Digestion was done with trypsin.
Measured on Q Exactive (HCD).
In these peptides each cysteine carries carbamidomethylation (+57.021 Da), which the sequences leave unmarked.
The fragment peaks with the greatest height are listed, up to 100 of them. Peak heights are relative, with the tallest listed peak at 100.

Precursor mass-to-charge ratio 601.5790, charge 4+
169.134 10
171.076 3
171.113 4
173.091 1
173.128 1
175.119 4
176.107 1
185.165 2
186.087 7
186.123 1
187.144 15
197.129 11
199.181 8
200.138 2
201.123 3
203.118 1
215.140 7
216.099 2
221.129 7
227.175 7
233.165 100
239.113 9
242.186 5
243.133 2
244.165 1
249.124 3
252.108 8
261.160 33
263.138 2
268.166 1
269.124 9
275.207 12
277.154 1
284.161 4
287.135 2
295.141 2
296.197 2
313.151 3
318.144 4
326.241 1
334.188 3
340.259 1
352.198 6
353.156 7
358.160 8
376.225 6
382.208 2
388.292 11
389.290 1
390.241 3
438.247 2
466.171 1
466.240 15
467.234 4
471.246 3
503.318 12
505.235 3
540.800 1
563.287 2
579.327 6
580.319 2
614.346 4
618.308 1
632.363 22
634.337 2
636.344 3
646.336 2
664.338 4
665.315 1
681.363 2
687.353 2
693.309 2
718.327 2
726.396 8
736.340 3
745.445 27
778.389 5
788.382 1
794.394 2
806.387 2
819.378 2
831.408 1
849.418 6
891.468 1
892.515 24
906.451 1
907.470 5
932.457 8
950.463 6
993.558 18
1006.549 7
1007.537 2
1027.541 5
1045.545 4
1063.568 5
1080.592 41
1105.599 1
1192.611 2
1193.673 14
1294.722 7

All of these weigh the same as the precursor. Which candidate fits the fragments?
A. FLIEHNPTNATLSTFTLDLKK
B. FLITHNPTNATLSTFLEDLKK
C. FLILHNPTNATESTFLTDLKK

Answer: B

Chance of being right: 0.99
Fragment matches: {"275.207": "y2", "388.292": "y3", "503.318": "y4", "632.363": "y5", "745.445": "y6", "892.515": "y7", "993.558": "y8", "1080.592": "y9", "540.800": "y9++", "1193.673": "y10", "1294.722": "y11", "261.160": "b2", "726.396": "b6", "614.346": "y5-H2O", "438.247": "y7-NH3++", "1063.568": "y9-NH3", "907.470": "b8-NH3", "1192.611": "b11-H2O", "233.165": "a2", "173.091": "internal AT", "173.128": "internal LS-CO", "186.087": "internal NA", "187.144": "internal IT-CO", "197.129": "internal IT-H2O", "199.181": "internal LI-CO", "201.123": "internal LS", "215.140": "internal IT", "216.099": "internal TN", "221.129": "internal TF-CO", "227.175": "internal LI", "239.113": "internal TH", "242.186": "internal LK", "243.133": "internal LE", "249.124": "internal TF", "252.108": "internal HN", "269.124": "internal TNA-H2O", "287.135": "internal TNA", "295.141": "internal NPT-H2O", "313.151": "internal NPT", "334.188": "internal ITH-H2O", "352.198": "internal ITH", "353.156": "internal THN", "358.160": "internal LED", "466.240": "internal ITHN", "471.246": "internal LEDL"}